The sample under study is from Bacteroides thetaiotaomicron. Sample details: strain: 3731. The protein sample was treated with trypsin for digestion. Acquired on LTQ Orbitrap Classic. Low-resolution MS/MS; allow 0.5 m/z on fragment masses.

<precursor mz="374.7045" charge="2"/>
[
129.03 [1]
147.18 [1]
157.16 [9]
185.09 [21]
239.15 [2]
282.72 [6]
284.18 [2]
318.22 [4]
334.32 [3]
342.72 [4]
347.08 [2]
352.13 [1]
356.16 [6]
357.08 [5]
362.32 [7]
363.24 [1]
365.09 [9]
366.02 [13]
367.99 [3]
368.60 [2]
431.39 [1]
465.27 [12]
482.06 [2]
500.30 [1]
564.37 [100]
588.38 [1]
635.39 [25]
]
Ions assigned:
- 147.18: y1
- 157.16: a2
- 185.09: b2
- 282.72: y5 2+
- 318.22: y3
- 366.02: precursor-H2O 2+
- 465.27: y4
- 564.37: y5
- 635.39: y6
Best hit: IAVM(ox)NGK
Match probability: 0.99
Modifications: oxidation on M4
Formula: C31H57N9O10S
Theoretical neutral mass: 747.3949 Da
Precursor mass error: -0.6 ppm
Matched intensity: 78%
Observed mass: 747.394 Da
Stretches of unproven order: N5-G6